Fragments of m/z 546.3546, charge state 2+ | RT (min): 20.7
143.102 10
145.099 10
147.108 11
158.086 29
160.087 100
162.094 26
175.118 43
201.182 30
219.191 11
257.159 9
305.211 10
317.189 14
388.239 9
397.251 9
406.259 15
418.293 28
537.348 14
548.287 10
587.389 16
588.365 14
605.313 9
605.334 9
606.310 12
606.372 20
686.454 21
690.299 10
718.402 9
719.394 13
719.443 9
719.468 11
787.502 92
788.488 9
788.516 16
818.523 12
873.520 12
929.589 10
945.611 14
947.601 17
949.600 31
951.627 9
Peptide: [iTRAQ8plex]-TVTIVVR (very strong, 99%)
Mods: an iTRAQ 8-plex tag on the N-terminus | Formula: C42[13C]7H90N13[15N]O13 | Precursor mass error: -6.5 ppm | Share of listed intensity explained: 24% | Bond coverage: 6 of 6 | Species: Mus musculus | Observed mass: 1090.695 Da | Residues whose order the peaks leave open: none
What each peak is: 175.12 (y1), 587.39 (y5), 686.45 (y6), 406.26 (b1), 606.37 (b3), 719.47 (b4), 818.52 (b5), 257.16 (y2-NH3), 588.37 (b3-H2O), 537.35 (parent-H2O++), 305.21 (cleaved tag)

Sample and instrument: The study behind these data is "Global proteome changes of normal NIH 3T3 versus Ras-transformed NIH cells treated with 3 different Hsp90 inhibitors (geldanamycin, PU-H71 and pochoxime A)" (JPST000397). Organism of origin: Mus musculus. Experimental condition: material: cultured fibroblast cells; time: 24 h treatment; medium: DMEM with 10% fetal bovine serum; mixed in run: normal NIH-3T3 and Ras-transformed NIH-3T3 cells treated with vehicle (DMSO), geldanamycin, PU-H71 or pochoxime A. The proteins had been digested by trypsin. Analysis was carried out on TripleTOF 5600.